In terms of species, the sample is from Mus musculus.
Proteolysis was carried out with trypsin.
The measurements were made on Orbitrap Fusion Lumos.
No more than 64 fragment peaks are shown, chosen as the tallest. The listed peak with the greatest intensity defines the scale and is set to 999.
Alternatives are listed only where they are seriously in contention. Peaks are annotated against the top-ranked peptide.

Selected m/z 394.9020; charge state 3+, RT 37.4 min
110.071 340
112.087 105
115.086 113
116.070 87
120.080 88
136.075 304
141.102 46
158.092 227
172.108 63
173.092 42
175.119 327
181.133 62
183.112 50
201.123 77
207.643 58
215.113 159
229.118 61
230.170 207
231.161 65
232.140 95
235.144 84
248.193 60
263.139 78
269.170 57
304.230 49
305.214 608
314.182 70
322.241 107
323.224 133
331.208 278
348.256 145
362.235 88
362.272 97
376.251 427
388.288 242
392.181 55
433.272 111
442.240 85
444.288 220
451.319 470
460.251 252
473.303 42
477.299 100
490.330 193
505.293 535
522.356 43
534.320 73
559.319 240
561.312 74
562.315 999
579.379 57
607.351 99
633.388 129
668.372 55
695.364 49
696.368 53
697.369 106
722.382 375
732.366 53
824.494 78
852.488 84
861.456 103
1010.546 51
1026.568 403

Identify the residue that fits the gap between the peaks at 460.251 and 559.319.
The spacing of 99.068 matches valine (V), whose residue mass is 99.068.

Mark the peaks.
y1 (175.119) | y2 (232.140) | y3 (331.208) | y4 (460.251) | y5 (559.319) | y6 (722.382) | b1^2 (231.161) | b4 (852.488) | y1-NH3 (158.092) | y2-NH3 (215.113) | y3-NH3 (314.182) | y4-H2O (442.240) | b2-NH3 (607.351) | a4 (824.494) | int YVE (392.181) | imm(R-NH3) (112.087) | imm(Y) (136.075) | intact tag (305.214)

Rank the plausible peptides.
[TMTpro]-RYVEVGR (99%)